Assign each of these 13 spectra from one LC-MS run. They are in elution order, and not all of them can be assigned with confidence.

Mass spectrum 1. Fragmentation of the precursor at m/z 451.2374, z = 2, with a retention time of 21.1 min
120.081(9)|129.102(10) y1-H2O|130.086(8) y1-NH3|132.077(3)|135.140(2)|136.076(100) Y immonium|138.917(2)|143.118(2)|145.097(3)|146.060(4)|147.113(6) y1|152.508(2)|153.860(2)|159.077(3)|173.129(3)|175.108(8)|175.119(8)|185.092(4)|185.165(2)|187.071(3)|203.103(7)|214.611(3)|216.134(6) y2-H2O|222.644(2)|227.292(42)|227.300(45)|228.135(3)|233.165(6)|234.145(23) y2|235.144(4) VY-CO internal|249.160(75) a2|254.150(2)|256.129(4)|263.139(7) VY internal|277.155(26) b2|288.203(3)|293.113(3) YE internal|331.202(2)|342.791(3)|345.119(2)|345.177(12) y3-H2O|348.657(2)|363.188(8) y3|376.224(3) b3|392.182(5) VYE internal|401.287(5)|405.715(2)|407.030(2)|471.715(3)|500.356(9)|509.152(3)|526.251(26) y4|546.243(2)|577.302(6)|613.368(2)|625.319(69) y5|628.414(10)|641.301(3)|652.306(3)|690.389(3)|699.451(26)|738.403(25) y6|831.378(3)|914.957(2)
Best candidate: YLVYESK
Estimated confidence: 99%

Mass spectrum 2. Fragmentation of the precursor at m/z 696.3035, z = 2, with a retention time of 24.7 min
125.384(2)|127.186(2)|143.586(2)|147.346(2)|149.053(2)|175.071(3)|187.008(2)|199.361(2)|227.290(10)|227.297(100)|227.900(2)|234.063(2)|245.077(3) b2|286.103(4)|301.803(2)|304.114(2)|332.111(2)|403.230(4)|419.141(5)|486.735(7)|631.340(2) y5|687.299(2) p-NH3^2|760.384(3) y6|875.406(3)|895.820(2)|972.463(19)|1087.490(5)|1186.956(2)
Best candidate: EDQEEELEDVR via the M+1 peak
Estimated confidence: 75%

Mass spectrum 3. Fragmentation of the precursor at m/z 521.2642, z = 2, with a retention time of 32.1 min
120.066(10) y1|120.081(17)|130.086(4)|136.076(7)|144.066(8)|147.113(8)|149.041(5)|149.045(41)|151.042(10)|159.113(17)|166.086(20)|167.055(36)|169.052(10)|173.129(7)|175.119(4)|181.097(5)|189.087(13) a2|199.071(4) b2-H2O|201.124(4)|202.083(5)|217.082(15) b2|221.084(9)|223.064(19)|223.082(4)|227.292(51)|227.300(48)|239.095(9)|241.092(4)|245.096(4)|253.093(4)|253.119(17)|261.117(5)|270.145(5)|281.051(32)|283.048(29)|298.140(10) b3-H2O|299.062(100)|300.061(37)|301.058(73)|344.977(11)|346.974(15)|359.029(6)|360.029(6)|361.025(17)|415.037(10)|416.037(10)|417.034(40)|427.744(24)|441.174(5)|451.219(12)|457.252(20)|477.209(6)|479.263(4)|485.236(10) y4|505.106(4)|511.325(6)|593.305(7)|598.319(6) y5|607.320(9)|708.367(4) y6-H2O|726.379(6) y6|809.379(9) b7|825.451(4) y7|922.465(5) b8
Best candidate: DTVQIHDIT
Estimated confidence: 90%

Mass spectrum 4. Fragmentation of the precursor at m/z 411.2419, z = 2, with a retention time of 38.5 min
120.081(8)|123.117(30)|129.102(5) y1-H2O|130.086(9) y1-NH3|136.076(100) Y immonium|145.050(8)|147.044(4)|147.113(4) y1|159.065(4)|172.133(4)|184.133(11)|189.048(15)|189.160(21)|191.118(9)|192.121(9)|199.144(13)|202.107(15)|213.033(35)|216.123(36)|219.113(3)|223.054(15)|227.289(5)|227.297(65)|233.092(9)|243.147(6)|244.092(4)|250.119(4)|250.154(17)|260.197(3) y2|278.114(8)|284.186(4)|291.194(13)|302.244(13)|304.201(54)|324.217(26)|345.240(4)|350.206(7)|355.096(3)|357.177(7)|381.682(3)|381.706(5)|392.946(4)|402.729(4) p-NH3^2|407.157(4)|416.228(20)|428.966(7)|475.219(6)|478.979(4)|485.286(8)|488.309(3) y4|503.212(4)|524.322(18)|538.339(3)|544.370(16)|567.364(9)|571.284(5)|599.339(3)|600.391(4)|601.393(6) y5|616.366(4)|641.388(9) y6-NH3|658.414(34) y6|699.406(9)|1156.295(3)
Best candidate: YGLDLLK
Estimated confidence: 80%

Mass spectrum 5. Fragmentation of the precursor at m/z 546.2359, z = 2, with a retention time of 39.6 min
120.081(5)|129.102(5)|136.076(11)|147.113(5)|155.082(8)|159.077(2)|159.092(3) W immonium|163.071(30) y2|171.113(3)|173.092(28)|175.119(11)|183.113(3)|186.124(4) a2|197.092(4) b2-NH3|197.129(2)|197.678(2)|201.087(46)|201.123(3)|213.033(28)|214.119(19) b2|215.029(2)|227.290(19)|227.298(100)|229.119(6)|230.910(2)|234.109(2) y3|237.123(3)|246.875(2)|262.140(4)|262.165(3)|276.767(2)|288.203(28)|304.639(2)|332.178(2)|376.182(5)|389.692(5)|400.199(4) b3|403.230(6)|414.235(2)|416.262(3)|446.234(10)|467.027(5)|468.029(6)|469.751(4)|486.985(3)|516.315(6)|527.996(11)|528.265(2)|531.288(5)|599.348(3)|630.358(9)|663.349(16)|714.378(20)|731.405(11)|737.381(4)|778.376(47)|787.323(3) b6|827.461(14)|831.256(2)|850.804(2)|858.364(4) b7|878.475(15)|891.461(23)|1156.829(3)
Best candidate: VNWEEEAASG
Estimated confidence: 75%

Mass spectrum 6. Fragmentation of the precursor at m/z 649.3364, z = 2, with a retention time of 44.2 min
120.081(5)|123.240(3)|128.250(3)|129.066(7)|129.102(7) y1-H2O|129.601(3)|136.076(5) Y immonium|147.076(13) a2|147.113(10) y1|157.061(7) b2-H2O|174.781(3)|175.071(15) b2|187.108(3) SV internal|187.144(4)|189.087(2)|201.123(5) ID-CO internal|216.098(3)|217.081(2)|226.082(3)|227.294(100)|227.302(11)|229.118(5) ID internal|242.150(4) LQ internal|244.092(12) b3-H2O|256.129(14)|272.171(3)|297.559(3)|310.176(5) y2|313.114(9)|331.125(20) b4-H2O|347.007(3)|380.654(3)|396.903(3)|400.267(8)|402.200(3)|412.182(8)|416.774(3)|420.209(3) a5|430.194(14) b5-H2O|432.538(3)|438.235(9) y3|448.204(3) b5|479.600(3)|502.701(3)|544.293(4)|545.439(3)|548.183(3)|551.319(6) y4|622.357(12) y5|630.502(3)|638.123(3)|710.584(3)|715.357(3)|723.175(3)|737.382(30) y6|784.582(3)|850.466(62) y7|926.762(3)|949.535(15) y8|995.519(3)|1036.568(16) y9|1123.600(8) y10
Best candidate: SSSSVIDALQYK
Estimated confidence: 99%

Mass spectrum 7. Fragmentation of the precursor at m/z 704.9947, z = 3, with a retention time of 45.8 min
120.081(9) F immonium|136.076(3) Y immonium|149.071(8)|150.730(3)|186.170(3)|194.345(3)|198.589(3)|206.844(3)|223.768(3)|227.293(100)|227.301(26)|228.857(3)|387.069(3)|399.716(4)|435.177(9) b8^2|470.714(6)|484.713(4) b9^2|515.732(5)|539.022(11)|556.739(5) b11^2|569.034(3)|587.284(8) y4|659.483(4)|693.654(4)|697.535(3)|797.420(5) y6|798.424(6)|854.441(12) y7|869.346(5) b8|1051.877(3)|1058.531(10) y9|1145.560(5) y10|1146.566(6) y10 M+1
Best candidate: PDVSHGEM(+15.99)VSGFGPIYNYK
Estimated confidence: 65%
Other possibilities: P(+15.99)DVSHGEMVSGFGPIYNYK - 20%

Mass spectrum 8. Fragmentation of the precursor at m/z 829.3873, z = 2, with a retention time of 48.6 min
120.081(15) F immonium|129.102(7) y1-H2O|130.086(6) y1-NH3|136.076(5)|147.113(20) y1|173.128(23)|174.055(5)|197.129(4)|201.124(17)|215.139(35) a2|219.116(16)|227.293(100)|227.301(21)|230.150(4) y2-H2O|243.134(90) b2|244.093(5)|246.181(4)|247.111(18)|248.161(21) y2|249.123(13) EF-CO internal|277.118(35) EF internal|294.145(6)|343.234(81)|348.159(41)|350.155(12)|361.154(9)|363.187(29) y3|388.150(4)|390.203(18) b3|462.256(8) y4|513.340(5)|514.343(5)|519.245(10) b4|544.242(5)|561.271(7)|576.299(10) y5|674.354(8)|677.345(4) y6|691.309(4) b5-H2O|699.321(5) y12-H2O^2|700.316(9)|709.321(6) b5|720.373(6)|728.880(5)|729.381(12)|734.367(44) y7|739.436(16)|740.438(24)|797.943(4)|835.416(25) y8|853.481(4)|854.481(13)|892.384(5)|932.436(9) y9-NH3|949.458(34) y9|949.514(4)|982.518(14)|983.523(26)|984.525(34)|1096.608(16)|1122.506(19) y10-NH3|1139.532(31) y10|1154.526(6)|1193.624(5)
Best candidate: IEFEW(+3.99)NTGTNVDTK
Estimated confidence: 90%

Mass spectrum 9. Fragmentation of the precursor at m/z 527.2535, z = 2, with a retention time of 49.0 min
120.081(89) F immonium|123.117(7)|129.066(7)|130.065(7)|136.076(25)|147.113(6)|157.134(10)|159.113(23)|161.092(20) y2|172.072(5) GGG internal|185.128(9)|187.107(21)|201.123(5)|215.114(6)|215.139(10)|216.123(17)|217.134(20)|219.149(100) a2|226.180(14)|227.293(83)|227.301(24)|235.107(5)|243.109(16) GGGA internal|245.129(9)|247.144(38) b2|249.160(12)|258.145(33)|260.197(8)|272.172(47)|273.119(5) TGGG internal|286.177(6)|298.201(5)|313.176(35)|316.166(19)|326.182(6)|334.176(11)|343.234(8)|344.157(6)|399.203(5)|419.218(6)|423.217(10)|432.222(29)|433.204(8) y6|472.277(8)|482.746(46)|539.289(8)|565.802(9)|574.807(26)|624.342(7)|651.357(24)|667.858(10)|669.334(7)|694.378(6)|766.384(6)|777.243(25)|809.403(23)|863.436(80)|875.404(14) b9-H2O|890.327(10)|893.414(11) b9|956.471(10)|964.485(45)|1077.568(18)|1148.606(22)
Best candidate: VFTSWTGGGAA
Estimated confidence: 40%

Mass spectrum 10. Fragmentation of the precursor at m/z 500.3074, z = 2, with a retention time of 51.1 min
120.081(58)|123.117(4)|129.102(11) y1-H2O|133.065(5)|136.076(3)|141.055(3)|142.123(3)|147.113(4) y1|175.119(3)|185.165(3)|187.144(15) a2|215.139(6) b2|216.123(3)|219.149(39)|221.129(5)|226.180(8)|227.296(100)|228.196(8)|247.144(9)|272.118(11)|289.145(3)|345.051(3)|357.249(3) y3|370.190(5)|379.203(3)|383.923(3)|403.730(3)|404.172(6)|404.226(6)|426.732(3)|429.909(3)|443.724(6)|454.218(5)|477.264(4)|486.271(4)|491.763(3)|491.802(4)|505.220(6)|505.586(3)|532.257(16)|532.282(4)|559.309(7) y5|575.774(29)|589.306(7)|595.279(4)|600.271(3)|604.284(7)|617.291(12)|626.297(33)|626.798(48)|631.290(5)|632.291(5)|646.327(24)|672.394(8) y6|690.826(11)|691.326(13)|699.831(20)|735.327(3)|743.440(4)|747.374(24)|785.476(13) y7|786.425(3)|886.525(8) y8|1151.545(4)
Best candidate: LTLLDSPIK
Estimated confidence: 90%

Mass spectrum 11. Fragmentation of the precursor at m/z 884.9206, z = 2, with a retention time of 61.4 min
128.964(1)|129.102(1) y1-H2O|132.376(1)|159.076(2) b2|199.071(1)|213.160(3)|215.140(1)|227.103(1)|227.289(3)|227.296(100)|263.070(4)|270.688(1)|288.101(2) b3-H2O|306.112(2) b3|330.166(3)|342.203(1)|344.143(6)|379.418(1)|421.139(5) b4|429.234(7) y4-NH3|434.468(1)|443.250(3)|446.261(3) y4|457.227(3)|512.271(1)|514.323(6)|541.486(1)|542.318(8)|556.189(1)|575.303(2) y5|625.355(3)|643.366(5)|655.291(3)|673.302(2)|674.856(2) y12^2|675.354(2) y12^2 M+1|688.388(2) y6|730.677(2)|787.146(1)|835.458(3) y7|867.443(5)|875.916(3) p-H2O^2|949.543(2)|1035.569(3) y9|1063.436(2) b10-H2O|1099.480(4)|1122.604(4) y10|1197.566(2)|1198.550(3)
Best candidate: GTM(+15.99)DPESSIFIEDAIK
Estimated confidence: 99%

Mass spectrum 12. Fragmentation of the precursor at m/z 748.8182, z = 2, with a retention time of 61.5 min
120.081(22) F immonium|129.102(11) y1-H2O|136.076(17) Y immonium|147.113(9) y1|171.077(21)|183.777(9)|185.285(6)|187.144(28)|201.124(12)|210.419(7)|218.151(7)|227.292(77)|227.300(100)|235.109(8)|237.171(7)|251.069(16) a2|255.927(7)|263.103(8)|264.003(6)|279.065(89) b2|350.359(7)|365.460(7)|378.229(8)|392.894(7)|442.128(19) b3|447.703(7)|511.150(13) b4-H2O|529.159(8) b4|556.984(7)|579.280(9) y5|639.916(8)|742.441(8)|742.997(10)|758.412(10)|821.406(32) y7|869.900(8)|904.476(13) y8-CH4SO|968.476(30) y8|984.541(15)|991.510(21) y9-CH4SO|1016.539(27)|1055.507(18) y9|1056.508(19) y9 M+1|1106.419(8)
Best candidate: DM(+31.99)YSFLEDM(+15.99)GLK
Estimated confidence: 85%

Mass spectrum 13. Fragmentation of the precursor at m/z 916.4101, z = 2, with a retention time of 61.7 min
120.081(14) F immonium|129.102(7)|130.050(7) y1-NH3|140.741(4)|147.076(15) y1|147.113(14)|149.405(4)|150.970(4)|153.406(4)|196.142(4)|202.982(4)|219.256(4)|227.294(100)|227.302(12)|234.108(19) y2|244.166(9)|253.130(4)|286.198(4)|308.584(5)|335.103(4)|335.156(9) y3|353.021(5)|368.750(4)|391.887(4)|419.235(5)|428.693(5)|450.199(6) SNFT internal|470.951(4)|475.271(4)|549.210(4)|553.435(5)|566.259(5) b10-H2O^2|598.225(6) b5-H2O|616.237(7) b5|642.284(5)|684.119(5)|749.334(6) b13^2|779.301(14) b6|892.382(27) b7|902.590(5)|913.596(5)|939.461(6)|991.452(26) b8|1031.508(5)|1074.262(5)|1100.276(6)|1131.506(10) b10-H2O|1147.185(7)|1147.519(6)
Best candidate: DFHSEYIVSASNFTSQ
Estimated confidence: 90%

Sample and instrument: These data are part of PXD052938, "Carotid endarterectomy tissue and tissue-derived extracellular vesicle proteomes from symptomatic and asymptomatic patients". The analysed material came from Homo sapiens. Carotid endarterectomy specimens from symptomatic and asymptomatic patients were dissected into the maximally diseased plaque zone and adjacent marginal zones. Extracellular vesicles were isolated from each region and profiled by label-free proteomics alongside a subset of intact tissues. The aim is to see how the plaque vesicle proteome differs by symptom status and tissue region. Protein cleavage by trypsin. Acquisition details: instrument Orbitrap Exploris 480, fragmentation HCD.